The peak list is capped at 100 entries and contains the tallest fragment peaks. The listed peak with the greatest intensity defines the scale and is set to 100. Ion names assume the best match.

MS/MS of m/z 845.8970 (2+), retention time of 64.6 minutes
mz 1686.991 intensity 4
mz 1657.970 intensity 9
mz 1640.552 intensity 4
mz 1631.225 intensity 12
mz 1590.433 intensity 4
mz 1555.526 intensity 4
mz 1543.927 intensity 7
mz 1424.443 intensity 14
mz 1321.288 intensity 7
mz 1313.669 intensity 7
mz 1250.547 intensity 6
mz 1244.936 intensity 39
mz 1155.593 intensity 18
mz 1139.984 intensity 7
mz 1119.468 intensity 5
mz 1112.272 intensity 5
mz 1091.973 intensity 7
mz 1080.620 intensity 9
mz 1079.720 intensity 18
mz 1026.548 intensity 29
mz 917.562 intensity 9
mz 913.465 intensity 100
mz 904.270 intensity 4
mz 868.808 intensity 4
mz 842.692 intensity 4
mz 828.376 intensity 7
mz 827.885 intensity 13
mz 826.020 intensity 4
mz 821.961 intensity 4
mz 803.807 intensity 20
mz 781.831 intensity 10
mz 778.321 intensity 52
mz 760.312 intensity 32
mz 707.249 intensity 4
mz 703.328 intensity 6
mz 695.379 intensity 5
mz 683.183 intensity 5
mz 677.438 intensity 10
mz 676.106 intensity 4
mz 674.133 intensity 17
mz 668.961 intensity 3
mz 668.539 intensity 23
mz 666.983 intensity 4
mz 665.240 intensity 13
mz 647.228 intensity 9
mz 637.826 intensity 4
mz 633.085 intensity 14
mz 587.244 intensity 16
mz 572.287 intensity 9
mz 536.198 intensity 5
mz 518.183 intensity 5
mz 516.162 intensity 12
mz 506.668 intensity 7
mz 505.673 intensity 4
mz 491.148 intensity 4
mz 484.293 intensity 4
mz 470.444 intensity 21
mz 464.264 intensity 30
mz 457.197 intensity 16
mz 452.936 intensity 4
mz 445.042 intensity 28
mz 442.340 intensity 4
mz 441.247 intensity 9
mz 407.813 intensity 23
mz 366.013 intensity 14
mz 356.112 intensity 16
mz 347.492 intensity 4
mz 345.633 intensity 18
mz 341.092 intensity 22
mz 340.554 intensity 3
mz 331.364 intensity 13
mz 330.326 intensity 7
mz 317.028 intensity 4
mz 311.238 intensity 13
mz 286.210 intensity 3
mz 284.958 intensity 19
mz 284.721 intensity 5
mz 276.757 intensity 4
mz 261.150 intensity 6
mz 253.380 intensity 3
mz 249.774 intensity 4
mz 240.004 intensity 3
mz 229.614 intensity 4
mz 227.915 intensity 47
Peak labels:
m/z 441.247: y3+ +FFK
m/z 572.287: y4+ +M
m/z 703.328: y5+ +M
m/z 913.465: y7+ +PI
m/z 1026.548: y8+ +I
m/z 1155.593: y9+ +Q[Deamidated]
m/z 1313.669: y11+ +GT
m/z 536.198: b5+
m/z 665.240: b6+ +Q[Deamidated]
m/z 778.321: b7+ +I
m/z 1250.547: b11+
m/z 518.183: b5-H2O+
m/z 647.228: b6-H2O+
m/z 760.312: b7-H2O+
Leading candidate: DFDGTQ[Deamidated]IPIMMFFK 99%
Elemental formula: C79H115N15O22S2 | Monoisotopic mass: 1689.7783 Da | Precursor mass error: +0.7 ppm | Bond coverage: 7 of 13 | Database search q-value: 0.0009 | Neutral mass: 1689.779 Da | Residues the ladder does not order: D1-D3, G4-T5, P8-I9, F12-K14

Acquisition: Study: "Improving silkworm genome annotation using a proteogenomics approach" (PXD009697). The sample derives from Bombyx mori. The digesting enzyme was trypsin. Run on LTQ Orbitrap.